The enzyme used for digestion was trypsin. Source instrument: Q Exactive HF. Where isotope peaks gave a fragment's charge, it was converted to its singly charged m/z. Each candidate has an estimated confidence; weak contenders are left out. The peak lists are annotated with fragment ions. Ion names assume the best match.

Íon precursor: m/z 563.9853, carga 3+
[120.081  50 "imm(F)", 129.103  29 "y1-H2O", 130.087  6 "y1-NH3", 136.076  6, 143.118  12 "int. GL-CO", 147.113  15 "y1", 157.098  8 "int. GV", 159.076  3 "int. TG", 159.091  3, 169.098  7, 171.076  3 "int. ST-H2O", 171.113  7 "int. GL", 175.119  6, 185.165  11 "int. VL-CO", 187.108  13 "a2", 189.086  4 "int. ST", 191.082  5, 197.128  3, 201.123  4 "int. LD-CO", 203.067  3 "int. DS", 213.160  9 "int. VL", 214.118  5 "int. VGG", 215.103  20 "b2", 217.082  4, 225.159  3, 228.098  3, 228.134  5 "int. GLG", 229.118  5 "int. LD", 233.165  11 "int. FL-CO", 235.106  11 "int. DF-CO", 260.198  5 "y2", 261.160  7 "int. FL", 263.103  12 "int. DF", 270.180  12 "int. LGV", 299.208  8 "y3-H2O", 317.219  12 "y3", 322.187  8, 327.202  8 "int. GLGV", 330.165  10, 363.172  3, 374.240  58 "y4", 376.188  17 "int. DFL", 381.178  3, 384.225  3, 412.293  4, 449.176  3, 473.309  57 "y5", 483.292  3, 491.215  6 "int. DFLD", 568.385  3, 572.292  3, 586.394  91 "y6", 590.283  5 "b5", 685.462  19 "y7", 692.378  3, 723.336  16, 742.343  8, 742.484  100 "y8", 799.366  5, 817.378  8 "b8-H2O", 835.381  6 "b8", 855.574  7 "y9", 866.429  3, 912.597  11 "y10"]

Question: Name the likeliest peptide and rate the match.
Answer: VDFLDSTGLGVLVGGLK
P(correct): 0.99

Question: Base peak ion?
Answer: The m/z 742.484 peak is y8, meaning the last 8 residues (GVLVGGLK), charge 1+.

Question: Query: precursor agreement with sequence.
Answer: That is an error of -0.5 ppm, since the calculated m/z is 563.9856.

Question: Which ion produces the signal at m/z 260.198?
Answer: The ion y2 accounts for m/z 260.198: the last 2 residues (LK), charge 1+.